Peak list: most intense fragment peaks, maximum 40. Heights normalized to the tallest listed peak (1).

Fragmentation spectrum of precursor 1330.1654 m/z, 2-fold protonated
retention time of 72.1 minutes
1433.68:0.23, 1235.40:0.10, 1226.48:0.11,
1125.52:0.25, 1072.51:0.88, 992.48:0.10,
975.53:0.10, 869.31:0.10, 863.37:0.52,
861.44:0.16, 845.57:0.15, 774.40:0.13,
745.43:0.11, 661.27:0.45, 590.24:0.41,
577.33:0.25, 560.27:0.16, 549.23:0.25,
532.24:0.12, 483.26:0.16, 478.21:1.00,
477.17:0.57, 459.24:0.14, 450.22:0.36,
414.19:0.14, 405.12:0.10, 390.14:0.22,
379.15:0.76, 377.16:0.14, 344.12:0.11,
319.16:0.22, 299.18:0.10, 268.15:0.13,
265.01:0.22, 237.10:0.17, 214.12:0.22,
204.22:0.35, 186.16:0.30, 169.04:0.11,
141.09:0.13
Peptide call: TYNVVK[+57.0215]TFDTPTYPNSLALSADGK, 75%; else other, 25%
Measured neutral mass: 2658.316 Da
Peak identities:
b4: 478.21
y11: 1072.51
b3: 379.15
y5: 477.17
b7: 863.37
y7: 661.27
y6: 590.24
a4: 450.22
y2: 204.22
y2-H2O: 186.16
b5: 577.33
b9: 1125.52
a5: 549.23
y14: 1433.68
b2: 265.01
y3: 319.16
y4: 390.14
a2: 237.10
y9: 861.44
b5-NH3: 560.27
y5-H2O: 459.24
y8: 774.40
b6-NH3: 745.43
b10: 1226.48
b8-H2O: 992.48
y10: 975.53

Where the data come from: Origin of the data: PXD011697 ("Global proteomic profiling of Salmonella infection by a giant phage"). The sample derives from Salmonella phage SPN3US. Recorded for this sample: material: cells; medium: M9CA medium with glucose. The proteins underwent trypsin digestion. Measurements were performed with Orbitrap Fusion Lumos as the instrument. Low-resolution MS/MS; allow 0.5 m/z on fragment masses.